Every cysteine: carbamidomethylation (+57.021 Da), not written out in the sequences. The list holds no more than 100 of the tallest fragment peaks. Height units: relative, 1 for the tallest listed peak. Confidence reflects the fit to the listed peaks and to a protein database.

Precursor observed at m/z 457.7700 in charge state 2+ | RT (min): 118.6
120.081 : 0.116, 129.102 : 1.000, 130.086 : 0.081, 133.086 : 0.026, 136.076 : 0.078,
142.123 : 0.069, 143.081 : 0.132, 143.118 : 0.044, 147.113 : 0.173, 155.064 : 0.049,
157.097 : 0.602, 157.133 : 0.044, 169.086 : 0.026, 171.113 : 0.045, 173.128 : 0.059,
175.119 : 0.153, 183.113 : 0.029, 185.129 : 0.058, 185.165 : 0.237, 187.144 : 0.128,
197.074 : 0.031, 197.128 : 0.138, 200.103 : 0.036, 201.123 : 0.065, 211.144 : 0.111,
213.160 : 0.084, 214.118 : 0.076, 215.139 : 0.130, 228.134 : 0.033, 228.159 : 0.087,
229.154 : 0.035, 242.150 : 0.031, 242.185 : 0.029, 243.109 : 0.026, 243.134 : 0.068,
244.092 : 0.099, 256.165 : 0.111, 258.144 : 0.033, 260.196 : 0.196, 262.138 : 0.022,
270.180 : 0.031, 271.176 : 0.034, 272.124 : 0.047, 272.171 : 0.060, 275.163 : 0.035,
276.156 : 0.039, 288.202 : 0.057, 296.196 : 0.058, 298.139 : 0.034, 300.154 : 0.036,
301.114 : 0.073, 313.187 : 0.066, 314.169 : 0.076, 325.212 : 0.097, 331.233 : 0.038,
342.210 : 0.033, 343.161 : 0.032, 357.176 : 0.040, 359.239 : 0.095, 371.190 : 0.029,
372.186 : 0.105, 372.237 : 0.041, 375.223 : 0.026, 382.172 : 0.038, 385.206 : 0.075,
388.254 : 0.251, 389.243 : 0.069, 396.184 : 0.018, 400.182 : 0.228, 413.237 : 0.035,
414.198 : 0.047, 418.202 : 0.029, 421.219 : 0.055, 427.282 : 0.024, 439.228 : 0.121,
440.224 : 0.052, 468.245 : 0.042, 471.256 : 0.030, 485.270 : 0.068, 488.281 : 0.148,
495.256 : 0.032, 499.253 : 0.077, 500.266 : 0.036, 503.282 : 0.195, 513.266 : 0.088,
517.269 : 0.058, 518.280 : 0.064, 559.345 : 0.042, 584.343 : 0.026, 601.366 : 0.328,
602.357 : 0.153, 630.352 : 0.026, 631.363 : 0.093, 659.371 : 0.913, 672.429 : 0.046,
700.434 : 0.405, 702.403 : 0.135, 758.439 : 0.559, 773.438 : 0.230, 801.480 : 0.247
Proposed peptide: (+43.01)-IVGVDGAIK
Match confidence: fairly high
Calculated monoisotopic mass: 913.5233 Da
Mass error: +2.4 ppm
Explained intensity: 43%
Bonds covered: 8 of 8
Protein's organism: Homo sapiens
Peak identities: 129.102 a1, 130.086 y1-17, 147.113 y1, 157.097 b1, 157.133 int AI-28, 185.129 int AI, 242.150 int GAI, 242.185 y2-18, 244.092 int DGA, 256.165 b2, 260.196 y2, 272.124 int GVD, 313.187 b3, 331.233 y3, 343.161 int VDGA, 357.176 int DGAI, 371.190 int VGVD, 388.254 y4, 485.270 y5-18, 503.282 y5, 584.343 y6-18, 659.371 y7, 758.439 y8

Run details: Organism of origin: Homo sapiens. Proteins were cut into peptides with trypsin. MS2 fragmentation method: HCD.